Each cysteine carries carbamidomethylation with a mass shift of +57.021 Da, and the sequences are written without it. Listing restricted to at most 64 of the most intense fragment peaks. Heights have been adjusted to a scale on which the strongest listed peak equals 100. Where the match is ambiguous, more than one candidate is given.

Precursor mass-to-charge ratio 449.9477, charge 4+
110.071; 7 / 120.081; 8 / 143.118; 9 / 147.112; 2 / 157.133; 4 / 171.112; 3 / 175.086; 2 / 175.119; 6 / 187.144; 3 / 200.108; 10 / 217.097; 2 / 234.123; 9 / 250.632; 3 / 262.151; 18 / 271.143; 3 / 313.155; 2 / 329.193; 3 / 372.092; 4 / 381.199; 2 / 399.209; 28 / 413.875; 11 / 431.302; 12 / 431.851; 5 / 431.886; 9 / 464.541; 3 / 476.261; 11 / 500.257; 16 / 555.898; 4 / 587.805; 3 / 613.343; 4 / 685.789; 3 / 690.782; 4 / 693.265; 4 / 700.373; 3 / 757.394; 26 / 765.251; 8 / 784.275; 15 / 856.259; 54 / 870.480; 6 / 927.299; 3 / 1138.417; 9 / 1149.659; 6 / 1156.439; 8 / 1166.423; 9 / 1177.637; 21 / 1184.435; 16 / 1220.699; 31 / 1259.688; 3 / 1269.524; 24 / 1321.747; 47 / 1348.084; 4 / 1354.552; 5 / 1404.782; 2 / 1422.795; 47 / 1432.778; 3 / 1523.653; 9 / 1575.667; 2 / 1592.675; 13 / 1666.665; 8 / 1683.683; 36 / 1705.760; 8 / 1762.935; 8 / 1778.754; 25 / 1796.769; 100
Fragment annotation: 110.071: imm. H, 175.119: y1+, 200.108: y3++, 250.632: y4++, 262.151: y2+, 381.199: y3-H2O+, 399.209: y3+, 500.257: y4+, 613.343: y5+, 700.373: y6+, 757.394: y7+, 856.259: b6+, 870.480: y8+, 927.299: b7+, 1156.439: a10+, 1166.423: b10-H2O+, 1184.435: b10+, 1523.653: y13+, 1666.665: y14-NH3+, 1683.683: y14+, 1796.769: precursor+
Interpretation: ICDQWDALGSLTHSR with a calcium ion in place of two protons (+37.947 Da); the site is not settled
How sure: 0.90
Runners-up: none in contention
Neutral mass: 1795.762 Da

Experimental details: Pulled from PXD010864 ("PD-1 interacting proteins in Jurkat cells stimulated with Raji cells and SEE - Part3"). The biological material was derived from Homo sapiens. Experimental condition: strain: Jurkat T cells with Raji B cells; material: cell lysate; extract: Strep-Tactin affinity purification of PD-1 complexes. Enzyme: trypsin. The mass spectrometer was Orbitrap Fusion Lumos. Fragments with a clear isotope pattern were recalculated as singly charged ions.